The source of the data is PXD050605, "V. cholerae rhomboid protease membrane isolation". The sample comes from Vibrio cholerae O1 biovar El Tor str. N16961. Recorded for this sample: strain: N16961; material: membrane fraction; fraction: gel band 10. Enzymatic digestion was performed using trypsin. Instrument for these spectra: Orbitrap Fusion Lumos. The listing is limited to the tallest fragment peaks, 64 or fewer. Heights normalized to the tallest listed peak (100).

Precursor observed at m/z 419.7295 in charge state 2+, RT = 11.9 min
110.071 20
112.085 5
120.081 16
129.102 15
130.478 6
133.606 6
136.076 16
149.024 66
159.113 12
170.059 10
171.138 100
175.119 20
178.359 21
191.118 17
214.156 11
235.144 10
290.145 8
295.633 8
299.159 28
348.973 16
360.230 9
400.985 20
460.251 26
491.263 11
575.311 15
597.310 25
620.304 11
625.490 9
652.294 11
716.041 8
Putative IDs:
  QLHGIDR - 98%
Error: -1.5 ppm; Share of listed intensity explained: 26%; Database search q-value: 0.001; Source protein: Single-stranded-DNA-specific exonuclease RecJ (VC_2417, Q9KPF1); Protein positions: 55-61; Protein's organism: Vibrio cholerae; Measured neutral mass: 837.444 Da; Order not fixed by the main ion series: Q1-L2, G4-I5
Interpreted peaks:
110.071 Imm-H
112.085 Imm-R-NH3
175.119 y1
214.156 a2
290.145 y2
299.159 y5++
460.251 y4
597.310 y5